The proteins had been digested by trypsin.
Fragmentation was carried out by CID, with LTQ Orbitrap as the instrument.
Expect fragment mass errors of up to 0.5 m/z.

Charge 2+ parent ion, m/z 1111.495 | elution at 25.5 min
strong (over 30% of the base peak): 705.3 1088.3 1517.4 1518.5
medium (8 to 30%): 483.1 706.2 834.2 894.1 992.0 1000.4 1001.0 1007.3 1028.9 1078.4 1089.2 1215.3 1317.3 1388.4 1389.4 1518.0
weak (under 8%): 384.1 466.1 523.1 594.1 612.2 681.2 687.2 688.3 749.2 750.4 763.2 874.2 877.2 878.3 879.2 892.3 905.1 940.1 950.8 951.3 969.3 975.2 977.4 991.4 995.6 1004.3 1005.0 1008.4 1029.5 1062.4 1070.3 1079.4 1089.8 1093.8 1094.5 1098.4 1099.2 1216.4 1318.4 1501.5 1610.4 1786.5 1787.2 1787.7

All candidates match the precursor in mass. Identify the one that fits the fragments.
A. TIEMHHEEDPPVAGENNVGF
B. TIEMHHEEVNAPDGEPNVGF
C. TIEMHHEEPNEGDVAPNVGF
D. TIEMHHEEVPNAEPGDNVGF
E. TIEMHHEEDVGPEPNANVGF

Selected: D, TIEMHHEEVPNAEPGDNVGF. Looking at matched b and y ions, we get 14 for A, 16 for B, 14 for C, 20 for D and 16 for E.

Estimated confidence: firm
Peak annotations: 594.1 is b(5)-H2O, 612.2 is b(5), 687.2 is y(7)-H2O, 705.3 is y(7), 706.2 is y(7)+i, 749.2 is b(6), 750.4 is b(6)+i, 834.2 is y(8), 874.2 is y(16)(2+), 878.3 is b(7), 879.2 is b(7)+i, 894.1 is b(16)(2+), 905.1 is y(9), 1000.4 is b(18)(2+), 1004.3 is y(18)(2+), 1007.3 is b(8), 1008.4 is b(8)+i, 1028.9 is b(19)(2+), 1078.4 is a(9), 1088.3 is b(9)-H2O, 1089.2 is b(9)-H2O+i, 1098.4 is y(11)-H2O, 1099.2 is y(11)-NH3, 1215.3 is y(12), 1216.4 is y(12)+i, 1317.3 is b(11), 1318.4 is b(11)+i, 1388.4 is b(12), 1389.4 is b(12)+i, 1517.4 is b(13), 1610.4 is y(15), 1786.5 is b(16)